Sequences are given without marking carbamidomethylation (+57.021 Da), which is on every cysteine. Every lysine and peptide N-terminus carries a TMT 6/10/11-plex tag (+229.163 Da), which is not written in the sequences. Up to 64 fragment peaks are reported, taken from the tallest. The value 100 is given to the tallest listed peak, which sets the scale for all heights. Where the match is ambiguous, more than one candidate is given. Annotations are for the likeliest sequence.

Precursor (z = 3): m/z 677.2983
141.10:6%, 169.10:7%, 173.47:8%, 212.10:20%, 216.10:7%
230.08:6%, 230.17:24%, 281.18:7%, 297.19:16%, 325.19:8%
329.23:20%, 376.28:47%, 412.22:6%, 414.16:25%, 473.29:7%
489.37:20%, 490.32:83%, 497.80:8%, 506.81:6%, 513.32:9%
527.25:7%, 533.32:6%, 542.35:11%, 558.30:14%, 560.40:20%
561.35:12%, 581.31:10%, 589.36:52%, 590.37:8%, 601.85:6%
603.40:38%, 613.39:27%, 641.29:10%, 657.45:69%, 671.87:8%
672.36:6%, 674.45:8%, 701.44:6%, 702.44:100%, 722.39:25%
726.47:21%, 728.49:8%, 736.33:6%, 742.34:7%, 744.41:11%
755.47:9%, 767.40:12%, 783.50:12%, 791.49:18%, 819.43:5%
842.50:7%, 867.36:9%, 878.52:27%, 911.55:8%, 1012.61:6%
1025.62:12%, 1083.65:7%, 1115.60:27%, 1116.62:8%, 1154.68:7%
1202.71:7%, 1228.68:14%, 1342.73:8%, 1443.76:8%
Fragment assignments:
m/z 581.31: b3 +YTS
m/z 767.40: b4 +W
m/z 736.33: y6-CH4SO
m/z 230.17: tag ion
Best hit: YTSWMNAM(ox)M(ox)DSFER [outside chance, 20%]; or YTSWM(ox)NAMM(ox)DSFER [outside chance, 20%]; or YTSWM(ox)NAM(ox)MDSFER [outside chance, 15%]
Observed mass: 2028.873 Da

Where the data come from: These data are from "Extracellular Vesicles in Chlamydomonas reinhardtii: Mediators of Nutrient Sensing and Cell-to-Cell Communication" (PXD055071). The sample comes from Chlamydomonas reinhardtii. Sample conditions: material: extracellular vesicles from culture medium. Digest: trypsin. Acquisition: HCD on Orbitrap Fusion.